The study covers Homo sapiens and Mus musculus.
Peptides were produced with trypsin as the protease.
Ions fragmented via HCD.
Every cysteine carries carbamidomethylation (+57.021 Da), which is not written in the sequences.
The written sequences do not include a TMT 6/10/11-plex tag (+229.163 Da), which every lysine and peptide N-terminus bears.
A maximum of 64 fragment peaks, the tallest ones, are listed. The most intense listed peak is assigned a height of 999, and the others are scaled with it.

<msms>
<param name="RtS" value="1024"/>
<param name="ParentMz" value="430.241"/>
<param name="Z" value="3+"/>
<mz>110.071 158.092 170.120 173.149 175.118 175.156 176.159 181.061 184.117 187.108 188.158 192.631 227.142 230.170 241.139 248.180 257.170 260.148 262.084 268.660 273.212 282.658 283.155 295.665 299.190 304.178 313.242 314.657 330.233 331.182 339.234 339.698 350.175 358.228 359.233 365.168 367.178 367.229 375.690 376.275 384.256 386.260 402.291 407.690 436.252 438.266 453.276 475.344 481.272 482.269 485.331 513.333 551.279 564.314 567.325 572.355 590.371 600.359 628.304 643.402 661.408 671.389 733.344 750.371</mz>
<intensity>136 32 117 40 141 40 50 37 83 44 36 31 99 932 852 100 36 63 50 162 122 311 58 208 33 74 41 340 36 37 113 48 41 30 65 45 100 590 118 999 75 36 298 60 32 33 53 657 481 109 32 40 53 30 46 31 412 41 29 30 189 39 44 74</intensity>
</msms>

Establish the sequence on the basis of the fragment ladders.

Since the precursor at m/z 430.241 has charge 3+, its neutral mass is 1287.701 Da.

y ladder as read from the C-terminus, with water plus a proton (19.018) as the base:
y1 376.275: +357.257 = K(+229.16)
y2 475.344: +99.069 = V
y3 590.371: +115.027 = D
y4 661.408: +71.037 = A
The whole peptide (MH+) lies 627.30 above the last y ion, matching a gap (residues unknown)

In the b series, reading runs from the N-terminus and begins at a proton (1.007):
b1 367.229: +366.222 = H with the terminal +229.16
b2 481.272: +114.043 = N
b3 628.304: +147.032 = M(+15.99)

Match = HNM(ox)ADVK, mass (calc.) = 1287.701 Da.

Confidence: near certain, 99%
Annotation:
110.07 immonium H
184.12 b1^2
230.17 whole tag
241.14 b2^2
262.08 internal NM(ox)
314.66 b3^2
339.23 a1
350.18 b4^2
367.23 b1
376.28 y1
407.69 b5^2
453.28 a2
475.34 y2
481.27 b2
572.36 y3-18
590.37 y3
628.30 b3
643.40 y4-18
661.41 y4
750.37 b5-64